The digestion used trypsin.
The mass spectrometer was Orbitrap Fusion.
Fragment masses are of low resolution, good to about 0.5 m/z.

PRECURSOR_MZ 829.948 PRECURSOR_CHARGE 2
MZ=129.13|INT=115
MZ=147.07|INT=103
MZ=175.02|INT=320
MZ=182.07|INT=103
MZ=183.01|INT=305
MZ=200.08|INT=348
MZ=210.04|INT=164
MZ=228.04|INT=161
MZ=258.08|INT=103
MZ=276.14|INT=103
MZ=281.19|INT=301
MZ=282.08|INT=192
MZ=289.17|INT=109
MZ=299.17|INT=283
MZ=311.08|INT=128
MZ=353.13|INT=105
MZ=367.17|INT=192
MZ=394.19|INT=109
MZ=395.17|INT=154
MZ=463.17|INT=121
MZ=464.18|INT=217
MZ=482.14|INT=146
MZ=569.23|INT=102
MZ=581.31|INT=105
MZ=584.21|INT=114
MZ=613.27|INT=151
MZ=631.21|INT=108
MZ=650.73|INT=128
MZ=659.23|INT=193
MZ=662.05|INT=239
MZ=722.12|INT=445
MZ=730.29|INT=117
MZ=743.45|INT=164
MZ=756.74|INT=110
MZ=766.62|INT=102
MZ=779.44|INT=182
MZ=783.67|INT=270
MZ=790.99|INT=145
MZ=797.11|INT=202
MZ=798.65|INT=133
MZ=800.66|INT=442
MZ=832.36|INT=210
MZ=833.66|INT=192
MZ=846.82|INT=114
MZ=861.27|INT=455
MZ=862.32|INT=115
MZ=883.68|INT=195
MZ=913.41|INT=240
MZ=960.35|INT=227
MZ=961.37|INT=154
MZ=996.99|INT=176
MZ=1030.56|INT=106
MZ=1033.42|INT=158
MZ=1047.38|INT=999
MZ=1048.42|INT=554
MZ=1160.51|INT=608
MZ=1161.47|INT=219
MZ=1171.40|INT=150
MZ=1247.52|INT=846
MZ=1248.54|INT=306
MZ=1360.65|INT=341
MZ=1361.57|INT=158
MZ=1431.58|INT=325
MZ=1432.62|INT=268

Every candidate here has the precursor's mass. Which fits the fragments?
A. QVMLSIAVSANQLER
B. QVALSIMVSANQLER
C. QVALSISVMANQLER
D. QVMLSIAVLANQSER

(C)

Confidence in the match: 0.99
Assigned peaks: 175.02 = y1 | 200.08 = a2 | 210.04 = b2-H2O | 228.04 = b2 | 281.19 = b3-H2O | 299.17 = b3 | 394.19 = b4-H2O | 395.17 = b4-NH3 | 482.14 = b5-NH3 | 584.21 = a6 | 659.23 = y5 | 730.29 = y6 | 861.27 = y7 | 862.32 = y7 13C | 960.35 = y8 | 961.37 = y8 13C | 1047.38 = y9 | 1048.42 = y9 13C | 1160.51 = y10 | 1161.47 = y10 13C | 1247.52 = y11 | 1248.54 = y11 13C | 1360.65 = y12 | 1361.57 = y12 13C | 1431.58 = y13 | 1432.62 = y13 13C